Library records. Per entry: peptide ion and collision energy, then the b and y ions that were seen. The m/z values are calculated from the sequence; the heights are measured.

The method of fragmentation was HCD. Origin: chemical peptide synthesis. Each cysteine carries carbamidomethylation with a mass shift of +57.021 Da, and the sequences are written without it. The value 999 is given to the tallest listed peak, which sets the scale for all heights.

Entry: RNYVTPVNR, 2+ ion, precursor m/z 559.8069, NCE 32
175.119[999] y1; 271.151[130] b2; 289.162[87] y2; 317.669[87] b5^2; 434.215[87] b3;
485.283[348] y4; 533.283[261] b4; 586.331[348] y5; 634.331[739] b5; 685.399[217] y6;
830.452[391] b7; 848.462[434] y7; 944.495[478] b8; 962.505[825] y8

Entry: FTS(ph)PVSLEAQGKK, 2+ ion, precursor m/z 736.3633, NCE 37
147.113[100] y1; 249.123[100] b2; 275.208[60] y2; 332.229[180] y3; 416.122[60] b3;
430.745[20] y8^2; 460.288[90] y4; 528.806[100] y10^2; 531.325[210] y5; 660.367[210] y6;
773.452[200] y7; 860.484[999] y8; 959.552[230] y9; 1056.605[320] y10

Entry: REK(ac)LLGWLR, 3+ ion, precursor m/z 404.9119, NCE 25
175.119[50] y1; 228.632[150] b3^2; 237.645[10] y3^2; 266.156[20] y4^2; 285.174[40] b4^2;
286.151[10] b2; 288.203[90] y2; 322.698[40] y5^2; 341.716[10] b5^2; 456.257[460] b3;
474.282[120] y3; 531.304[999] y4; 569.341[749] b4; 644.388[250] y5; 682.425[50] b5;
739.446[40] b6; 757.472[10] y6

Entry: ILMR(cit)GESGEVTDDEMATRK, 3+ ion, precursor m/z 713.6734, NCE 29
227.175[480] b2; 303.214[10] y2; 358.216[50] b3; 368.195[20] y6^2; 404.262[40] y3;
425.708[40] y7^2; 475.299[70] y4; 483.221[20] y8^2; 533.745[60] y9^2; 583.280[60] y10^2;
606.339[60] y5; 676.312[100] y12^2; 719.828[240] y13^2; 735.382[80] y6; 784.349[70] y14^2;
812.860[999] y15^2; 850.409[90] y7; 891.402[160] y16^2; 956.922[270] y17^2; 965.436[90] y8;
1013.464[30] y18^2; 1066.483[200] y9; 1165.552[70] y10; 1351.616[20] y12; 1438.648[30] y13

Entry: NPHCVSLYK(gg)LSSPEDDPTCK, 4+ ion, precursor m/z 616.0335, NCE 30
147.113[150] y1; 212.103[40] b2; 253.126[190] y4^2; 304.634[30] b5^2; 307.143[180] y2;
310.639[40] y5^2; 348.150[100] b6^2; 349.162[50] b3; 404.692[40] b7^2; 408.191[90] y3;
481.200[679] y8^2; 505.244[999] y4; 509.193[60] b4; 524.716[110] y9^2; 608.261[150] b5;
620.271[230] y5; 663.835[40] b10^2; 695.293[220] b6; 735.298[490] y6; 745.843[240] y12^2;
750.867[40] b12^2; 808.377[290] b7; 827.375[220] y13^2; 864.340[180] y7; 883.917[40] y14^2;
961.393[310] y8; 971.440[270] b8; 1048.425[140] y9; 1135.457[180] y10; 1248.541[120] y11